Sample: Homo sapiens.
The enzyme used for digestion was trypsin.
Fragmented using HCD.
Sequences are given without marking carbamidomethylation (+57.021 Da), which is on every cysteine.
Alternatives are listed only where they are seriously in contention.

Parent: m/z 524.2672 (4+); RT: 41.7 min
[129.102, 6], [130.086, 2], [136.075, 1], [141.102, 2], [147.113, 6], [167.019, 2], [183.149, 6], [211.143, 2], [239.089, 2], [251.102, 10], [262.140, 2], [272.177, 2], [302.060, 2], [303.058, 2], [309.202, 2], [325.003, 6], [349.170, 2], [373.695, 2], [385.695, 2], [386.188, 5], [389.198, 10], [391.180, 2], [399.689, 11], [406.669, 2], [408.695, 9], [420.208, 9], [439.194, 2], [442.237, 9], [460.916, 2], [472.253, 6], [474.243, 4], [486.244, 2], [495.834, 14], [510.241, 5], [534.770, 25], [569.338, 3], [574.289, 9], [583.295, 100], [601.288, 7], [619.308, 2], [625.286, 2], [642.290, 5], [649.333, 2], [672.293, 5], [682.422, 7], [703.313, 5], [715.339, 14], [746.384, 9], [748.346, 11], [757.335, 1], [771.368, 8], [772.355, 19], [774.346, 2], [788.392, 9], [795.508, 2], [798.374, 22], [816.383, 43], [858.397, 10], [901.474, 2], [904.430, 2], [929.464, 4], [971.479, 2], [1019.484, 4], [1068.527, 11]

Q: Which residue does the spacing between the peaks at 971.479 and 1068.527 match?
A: Difference 97.048, in line with proline (P) (residue mass 97.053).

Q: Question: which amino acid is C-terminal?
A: Lysine, symbol K.

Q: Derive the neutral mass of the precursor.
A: 2093.040 Da, which is the difference m/z − 1.00728 multiplied by 4.

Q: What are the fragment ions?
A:
147.113 → y1
262.140 → y2
349.170 → y3
420.208 → y4
672.293 → y6
771.368 → y7
386.188 → y7^2+
858.397 → y8
971.479 → y9
486.244 → y9^2+
1068.527 → y10
534.770 → y10^2+
583.295 → y11^2+
389.198 → y11^3+
472.253 → b4
601.288 → b5
715.339 → b6
816.383 → b7
408.695 → b7^2+
929.464 → b8
129.102 → y1-H2O
130.086 → y1-NH3
574.289 → y11-H2O^2+
798.374 → b7-H2O
399.689 → b7-H2O^2+
788.392 → a7
901.474 → a8
183.149 → int IP-CO
211.143 → int IP
439.194 → int SVHD
649.333 → int PLSVHD

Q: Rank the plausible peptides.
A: SRLDENTIPPLSVHDASDK (0.99)

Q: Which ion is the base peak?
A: You are looking at y11^2+ at m/z 583.295, which corresponds to the last 11 residues (PPLSVHDASDK), charge 2+.

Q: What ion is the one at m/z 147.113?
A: The ion at m/z 147.113 is y1, corresponding to the last residue (K), charge 1+.

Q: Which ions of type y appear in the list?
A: y1, y2, y3, y4, y6, y7, y8, y9, y10 and y11.